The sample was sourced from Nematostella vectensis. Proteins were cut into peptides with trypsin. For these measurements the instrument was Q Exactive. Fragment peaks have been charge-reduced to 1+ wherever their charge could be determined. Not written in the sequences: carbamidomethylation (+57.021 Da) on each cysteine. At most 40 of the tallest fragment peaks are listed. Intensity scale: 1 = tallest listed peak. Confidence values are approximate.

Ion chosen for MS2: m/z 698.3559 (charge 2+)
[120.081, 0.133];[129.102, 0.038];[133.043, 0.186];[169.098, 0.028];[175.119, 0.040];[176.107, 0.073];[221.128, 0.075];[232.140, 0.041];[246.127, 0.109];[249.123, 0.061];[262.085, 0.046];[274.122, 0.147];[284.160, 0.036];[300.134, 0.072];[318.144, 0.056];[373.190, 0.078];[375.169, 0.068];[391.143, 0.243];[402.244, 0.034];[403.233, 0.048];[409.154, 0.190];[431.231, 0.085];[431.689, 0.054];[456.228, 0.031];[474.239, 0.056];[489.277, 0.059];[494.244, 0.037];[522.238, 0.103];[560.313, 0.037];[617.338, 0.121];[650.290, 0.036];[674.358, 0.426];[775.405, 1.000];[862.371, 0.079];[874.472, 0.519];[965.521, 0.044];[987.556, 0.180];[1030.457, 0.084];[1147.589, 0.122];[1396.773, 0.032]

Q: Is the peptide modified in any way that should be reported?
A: None to report.

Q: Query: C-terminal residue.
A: Arginine (R).

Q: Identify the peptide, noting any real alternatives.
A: FTCLVTGGASGLGR [0.99]

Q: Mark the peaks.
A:
immonium F 120.081
immonium C(cam) 133.043
y1 175.119
a2 221.128
y2 232.140
int. CL-CO 246.127
b2 249.123
int. TC 262.085
int. CL 274.122
int. CLV 373.190
int. TCL 375.169
b3-H2O 391.143
y4 402.244
b3 409.154
int. TCLV 474.239
y5 489.277
a4 494.244
b4 522.238
y6 560.313
y7 617.338
y8 674.358
y9 775.405
y10 874.472
y11 987.556
y12 1147.589

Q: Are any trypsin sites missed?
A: None.

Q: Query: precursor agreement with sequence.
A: m/z calculated: 698.3561. Resulting error: -0.3 ppm.